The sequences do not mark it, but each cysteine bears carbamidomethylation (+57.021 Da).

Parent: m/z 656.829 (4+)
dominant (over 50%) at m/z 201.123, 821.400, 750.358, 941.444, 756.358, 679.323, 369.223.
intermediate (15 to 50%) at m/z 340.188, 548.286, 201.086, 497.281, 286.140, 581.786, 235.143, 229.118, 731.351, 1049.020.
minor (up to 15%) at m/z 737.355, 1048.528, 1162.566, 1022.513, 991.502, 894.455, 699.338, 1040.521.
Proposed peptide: AEQSLPVFIHSHDTAGLAAMCQLK
Probability correct: 0.90
Close rivals: none close
Cleavages seen: 8 of 23; Source protein: Pyruvate carboxylase subunit B (pycB, Q88C37); Precursor neutral mass: 2623.287 Da; Order not fixed by the main ion series: A1-E2, Q3-L5, P6-D13, T14-A15, G16-L17, C21-K24
Assigned peaks: SL internal = 201.123; y7 = 821.400; y6 = 750.358; y17-H2O^2+ = 941.444; y5 = 679.323; y4 = 548.286; b2 = 201.086; VFIH internal = 497.281; b13^2+ = 731.351; y19^2+ = 1048.528; y9 = 991.502; y19^3+ = 699.338

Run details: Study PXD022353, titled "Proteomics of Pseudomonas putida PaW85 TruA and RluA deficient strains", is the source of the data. Source species: Pseudomonas putida KT2440. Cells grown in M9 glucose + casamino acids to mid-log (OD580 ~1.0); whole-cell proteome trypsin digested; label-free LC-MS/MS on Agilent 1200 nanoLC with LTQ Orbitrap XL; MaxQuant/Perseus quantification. Conditions of this sample: strain: PaW85 (KT2440 isogenic); material: whole cells; genotype: wild type; medium: M9 glucose + casamino acids; time: mid-log phase. Protein digestion was performed with trypsin. Data acquired on LTQ Orbitrap XL.